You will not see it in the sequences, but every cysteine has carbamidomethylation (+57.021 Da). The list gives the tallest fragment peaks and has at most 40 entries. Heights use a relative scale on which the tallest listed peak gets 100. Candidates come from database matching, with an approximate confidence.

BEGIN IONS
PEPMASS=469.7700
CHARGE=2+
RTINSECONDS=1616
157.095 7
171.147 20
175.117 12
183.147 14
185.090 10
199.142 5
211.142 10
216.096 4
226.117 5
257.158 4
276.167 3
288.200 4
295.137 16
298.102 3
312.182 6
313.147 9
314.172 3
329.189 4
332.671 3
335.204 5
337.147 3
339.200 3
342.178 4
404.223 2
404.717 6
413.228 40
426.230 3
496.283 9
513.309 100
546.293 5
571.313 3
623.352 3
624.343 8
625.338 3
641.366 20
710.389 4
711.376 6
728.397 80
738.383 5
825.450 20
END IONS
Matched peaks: {"157.095": "int(PS-CO)", "175.117": "y1", "183.147": "a2", "185.090": "int(PS)", "211.142": "b2", "216.096": "int(SQ)", "226.117": "int(QP)", "257.158": "y4^2", "288.200": "y2", "295.137": "int(PSQ-H2O)", "313.147": "int(PSQ)", "339.200": "int(PQL)", "404.223": "y7-H2O^2", "404.717": "y7-NH3^2", "413.228": "y7^2", "426.230": "b4", "496.283": "y4-NH3", "513.309": "y4", "624.343": "y5-NH3", "641.366": "y5", "710.389": "y6-H2O", "711.376": "y6-NH3", "728.397": "y6", "825.450": "y7"}
Matches:
#1 LPSQPQLR 0.99
Mods: none; Mass error: -9.7 ppm; Explained intensity: 84%; Bonds covered: 6 of 7; Protein match: Casein kinase I isoform gamma-2 (CSNK1G2, P78368); Position in protein: 345-352; Taxon: Homo sapiens; Order taken from the database: P5-Q6

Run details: The sample is from Homo sapiens. Peptide fragmentation: HCD.